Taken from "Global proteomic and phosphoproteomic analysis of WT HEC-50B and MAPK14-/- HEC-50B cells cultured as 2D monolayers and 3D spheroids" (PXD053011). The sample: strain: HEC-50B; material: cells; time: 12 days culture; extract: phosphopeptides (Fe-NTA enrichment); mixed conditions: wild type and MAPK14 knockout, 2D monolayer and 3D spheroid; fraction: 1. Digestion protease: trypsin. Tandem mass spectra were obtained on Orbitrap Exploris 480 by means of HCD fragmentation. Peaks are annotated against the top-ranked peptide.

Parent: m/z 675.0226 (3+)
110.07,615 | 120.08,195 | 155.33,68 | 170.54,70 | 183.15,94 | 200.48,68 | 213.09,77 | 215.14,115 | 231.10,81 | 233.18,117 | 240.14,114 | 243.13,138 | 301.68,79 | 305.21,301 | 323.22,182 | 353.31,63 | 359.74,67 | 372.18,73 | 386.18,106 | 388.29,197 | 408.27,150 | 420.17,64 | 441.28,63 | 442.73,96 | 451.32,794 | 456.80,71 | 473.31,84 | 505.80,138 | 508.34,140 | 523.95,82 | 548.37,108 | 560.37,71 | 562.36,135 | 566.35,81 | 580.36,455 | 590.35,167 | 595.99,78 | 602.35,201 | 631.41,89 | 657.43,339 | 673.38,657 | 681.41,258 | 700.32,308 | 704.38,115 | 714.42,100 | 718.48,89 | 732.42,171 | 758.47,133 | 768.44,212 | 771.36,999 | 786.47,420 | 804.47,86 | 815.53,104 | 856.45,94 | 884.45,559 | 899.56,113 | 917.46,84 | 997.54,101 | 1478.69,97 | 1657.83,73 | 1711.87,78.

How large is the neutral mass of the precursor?
2022.046 Da, obtained as 3 × (m/z − 1.00728).

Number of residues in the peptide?
12 amino acid residues.

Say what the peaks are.
451.32,y1 +K[TMTpro]
580.36,y2 +E
681.41,y3 +T
768.44,y4 +S
700.32,b3 +[TMTpro]-S[Phospho]VE
771.36,b4 +A
884.45,b5 +I
997.54,b6 +L
562.36,y2-H2O
473.31,b2-H3PO4
602.35,b3-H3PO4
673.38,b4-H3PO4
786.47,b5-H3PO4
899.56,b6-H3PO4
856.45,a5
213.09,int TE-H2O
215.14,int LE-CO
231.10,int TE
243.13,int LE
305.21,cleaved tag

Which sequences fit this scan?
1. [TMTpro]-S[Phospho]VEAILEESTEK[TMTpro], 0.99

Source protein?
Ubiquitin carboxyl-terminal hydrolase 47 (USP47, Q96K76), residues 868 to 879.

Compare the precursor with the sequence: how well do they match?
theoretical_mz=675.0212; error=+2.0 ppm.

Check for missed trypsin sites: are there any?
Missed cleavages: none.